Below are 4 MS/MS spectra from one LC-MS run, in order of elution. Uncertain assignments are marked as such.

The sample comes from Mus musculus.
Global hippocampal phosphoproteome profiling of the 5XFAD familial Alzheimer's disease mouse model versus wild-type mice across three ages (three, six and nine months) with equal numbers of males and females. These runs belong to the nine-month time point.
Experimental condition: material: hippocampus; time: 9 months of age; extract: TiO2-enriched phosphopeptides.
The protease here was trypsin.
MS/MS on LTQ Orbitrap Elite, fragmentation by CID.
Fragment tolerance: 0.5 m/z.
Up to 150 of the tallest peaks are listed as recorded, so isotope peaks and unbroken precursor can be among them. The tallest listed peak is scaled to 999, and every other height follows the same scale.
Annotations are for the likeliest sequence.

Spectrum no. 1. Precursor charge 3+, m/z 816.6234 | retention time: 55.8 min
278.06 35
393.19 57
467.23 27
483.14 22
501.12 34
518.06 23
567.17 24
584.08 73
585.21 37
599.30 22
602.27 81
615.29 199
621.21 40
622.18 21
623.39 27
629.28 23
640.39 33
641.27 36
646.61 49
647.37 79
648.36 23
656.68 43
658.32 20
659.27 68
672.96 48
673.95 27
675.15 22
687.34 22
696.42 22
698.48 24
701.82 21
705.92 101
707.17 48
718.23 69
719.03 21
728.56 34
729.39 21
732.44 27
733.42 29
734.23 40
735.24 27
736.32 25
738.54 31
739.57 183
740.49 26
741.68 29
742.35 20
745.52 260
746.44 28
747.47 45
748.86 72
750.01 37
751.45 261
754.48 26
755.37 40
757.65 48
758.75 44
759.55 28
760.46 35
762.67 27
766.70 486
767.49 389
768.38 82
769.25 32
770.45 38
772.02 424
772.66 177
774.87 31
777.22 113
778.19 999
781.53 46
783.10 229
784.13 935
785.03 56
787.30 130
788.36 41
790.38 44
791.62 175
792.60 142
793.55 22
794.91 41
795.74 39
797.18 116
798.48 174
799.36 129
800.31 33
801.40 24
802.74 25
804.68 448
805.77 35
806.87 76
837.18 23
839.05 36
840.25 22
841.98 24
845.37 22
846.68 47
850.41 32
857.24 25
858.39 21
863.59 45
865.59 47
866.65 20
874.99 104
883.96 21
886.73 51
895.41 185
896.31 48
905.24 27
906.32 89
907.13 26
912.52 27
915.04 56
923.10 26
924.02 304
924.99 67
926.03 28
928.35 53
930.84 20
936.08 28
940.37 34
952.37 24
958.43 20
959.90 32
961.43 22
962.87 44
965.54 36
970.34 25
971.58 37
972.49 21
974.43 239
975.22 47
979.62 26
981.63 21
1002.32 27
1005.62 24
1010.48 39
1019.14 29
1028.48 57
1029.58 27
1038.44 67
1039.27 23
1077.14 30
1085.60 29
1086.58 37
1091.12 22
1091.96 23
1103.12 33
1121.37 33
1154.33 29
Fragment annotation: y3 at 393.19, y10++ at 615.29, y11++ at 705.92, y14++ at 895.41, y15++ at 924.02, y16++ at 974.43, b4 at 501.12, b5 at 602.27, b6 at 659.27, y15-H3PO4++ at 874.99, parent-H3PO4+++ at 784.13
Proposed peptide: EENQTGPT(ph)TT(ph)PS(ph)DTQDLDMK, 65% or EENQTGPTT(ph)T(ph)PS(ph)DTQDLDMK, 20% or EENQTGPT(ph)TT(ph)PSDT(ph)QDLDMK, 10%
The site of the modification is ambiguous.
Protein: Paralemmin-1 (Palm, Q9Z0P4); Residues: 354-373; Organism: Mus musculus; Neutral mass: 2446.848 Da

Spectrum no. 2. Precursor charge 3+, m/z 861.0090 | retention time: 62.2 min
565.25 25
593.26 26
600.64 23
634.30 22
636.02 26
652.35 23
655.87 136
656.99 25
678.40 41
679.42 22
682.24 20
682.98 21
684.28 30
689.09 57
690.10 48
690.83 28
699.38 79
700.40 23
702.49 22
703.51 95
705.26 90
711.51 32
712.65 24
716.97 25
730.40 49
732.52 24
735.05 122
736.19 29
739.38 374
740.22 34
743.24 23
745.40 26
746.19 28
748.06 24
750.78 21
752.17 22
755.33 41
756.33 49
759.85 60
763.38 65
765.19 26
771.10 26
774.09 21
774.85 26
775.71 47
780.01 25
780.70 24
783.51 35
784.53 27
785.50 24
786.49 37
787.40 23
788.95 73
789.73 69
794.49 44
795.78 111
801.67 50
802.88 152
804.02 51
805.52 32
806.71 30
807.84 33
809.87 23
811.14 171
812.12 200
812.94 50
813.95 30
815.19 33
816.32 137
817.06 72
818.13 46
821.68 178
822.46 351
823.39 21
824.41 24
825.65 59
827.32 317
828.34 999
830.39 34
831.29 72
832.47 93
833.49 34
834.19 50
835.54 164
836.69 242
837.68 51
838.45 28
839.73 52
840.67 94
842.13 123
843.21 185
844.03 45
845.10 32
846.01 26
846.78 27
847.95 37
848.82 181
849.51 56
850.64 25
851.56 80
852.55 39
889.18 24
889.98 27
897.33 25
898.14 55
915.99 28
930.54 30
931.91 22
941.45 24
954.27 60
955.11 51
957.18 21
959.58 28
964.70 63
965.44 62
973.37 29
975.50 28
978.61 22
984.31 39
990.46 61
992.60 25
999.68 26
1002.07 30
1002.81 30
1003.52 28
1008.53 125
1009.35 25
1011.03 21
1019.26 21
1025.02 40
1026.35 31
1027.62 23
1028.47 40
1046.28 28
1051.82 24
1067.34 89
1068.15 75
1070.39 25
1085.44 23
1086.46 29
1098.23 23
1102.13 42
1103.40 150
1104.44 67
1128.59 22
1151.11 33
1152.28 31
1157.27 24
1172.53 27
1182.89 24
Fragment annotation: y6 at 705.26, y11++ at 655.87, y12++ at 739.38, y13++ at 795.78, y17++ at 1008.53, b5 at 565.25, b9 at 990.46, b10 at 1103.40, y7-H2O at 816.32, parent-H3PO4+++ at 828.34, b10 isotope at 1104.44
Proposed peptide: QSYGESPQLLS(ph)PT(ph)PTEGDQDDR isolated at M+1, 65% or QSYGESPQLLS(ph)PTPT(ph)EGDQDDR isolated at M+1, 10% or something else, 25%
The site of the modification is ambiguous.
Neutral mass: 2580.005 Da (M+1 peak)

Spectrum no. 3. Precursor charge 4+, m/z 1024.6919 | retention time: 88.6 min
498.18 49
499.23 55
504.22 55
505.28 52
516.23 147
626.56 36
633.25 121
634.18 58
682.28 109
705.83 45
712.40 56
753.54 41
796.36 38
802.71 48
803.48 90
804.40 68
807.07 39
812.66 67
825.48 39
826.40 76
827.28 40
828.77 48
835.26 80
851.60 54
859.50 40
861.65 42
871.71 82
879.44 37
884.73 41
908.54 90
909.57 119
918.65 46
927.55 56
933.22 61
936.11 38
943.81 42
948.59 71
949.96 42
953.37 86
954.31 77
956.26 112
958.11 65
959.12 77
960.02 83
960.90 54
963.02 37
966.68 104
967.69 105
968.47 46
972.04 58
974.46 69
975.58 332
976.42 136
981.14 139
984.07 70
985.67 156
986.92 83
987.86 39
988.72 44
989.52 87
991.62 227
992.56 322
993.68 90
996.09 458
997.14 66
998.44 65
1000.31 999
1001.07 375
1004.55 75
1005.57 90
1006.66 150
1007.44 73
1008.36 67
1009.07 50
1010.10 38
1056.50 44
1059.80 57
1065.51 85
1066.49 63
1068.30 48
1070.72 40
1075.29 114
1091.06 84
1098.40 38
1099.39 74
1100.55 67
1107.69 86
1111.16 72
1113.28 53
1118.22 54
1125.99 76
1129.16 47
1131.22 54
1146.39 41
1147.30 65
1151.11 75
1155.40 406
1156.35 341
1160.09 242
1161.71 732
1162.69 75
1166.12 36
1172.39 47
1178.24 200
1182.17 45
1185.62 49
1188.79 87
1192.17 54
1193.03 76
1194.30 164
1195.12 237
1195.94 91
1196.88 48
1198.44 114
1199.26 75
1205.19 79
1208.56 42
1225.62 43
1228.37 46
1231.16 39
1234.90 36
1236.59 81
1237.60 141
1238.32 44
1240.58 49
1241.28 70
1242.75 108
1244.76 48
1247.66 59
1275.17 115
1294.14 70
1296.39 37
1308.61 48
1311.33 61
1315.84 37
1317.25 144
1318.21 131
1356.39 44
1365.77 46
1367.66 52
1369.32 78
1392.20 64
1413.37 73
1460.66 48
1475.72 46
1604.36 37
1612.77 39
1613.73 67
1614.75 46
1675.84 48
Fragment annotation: y4 at 504.22, y5 at 633.25, y7 at 803.48, y9 at 1099.39, y20++ at 1178.24, y31+++ at 1161.71, b5 at 516.23, b7 at 712.40, b8 at 826.40, b16 at 1612.77, y17++ or y26-H2O+++ at 989.52, parent-H3PO4++++ at 1000.31, y5 isotope at 634.18, b8 isotope at 827.28
Proposed peptide: DSALEPVNGEVMDAALKPS(ph)LTTEDEDSTS(ph)EGLEEDLK isolated at M+1, 30% or DSALEPVNGEVMDAALKPSLTTEDEDS(ph)TS(ph)EGLEEDLK isolated at M+1, 10% or DSALEPVNGEVMDAALKPSLT(ph)TEDEDSTS(ph)EGLEEDLK isolated at M+1, 10% or DSALEPVNGEVMDAALKPS(ph)LTTEDEDS(ph)TSEGLEEDLK isolated at M+1, 10% or something else, 40%
The site of the modification is ambiguous.
Neutral mass: 4094.738 Da (M+1 peak)

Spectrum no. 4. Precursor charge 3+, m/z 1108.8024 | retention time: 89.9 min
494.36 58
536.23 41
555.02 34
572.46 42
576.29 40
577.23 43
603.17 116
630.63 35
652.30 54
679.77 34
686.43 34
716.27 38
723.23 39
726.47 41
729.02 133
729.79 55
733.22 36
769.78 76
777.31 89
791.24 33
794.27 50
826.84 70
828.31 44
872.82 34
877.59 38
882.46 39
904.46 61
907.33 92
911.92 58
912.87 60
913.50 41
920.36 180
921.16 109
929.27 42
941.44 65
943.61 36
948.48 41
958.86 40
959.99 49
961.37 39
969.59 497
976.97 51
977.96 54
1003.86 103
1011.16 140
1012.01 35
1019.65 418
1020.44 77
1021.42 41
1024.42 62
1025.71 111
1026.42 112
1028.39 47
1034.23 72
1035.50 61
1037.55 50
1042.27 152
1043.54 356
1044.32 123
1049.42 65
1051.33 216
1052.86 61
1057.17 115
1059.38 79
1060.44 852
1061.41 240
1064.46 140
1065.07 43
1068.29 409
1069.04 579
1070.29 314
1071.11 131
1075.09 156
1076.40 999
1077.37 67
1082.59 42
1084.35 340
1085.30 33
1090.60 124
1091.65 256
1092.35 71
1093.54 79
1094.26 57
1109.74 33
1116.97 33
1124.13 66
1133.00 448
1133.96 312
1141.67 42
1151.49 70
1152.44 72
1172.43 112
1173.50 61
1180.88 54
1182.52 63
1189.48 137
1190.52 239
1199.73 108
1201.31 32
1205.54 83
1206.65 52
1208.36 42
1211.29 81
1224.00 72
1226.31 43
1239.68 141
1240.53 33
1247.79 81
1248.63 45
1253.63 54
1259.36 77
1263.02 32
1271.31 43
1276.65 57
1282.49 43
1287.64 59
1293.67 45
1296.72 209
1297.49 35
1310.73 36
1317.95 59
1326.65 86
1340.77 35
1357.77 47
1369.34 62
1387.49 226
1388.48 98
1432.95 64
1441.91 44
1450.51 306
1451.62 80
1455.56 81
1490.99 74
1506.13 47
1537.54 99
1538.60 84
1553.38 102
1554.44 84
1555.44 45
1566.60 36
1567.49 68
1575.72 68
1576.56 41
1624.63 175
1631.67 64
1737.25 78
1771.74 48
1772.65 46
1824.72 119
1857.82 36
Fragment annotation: nothing assigned
Proposed peptide: unknown
Neutral mass: 3323.385 Da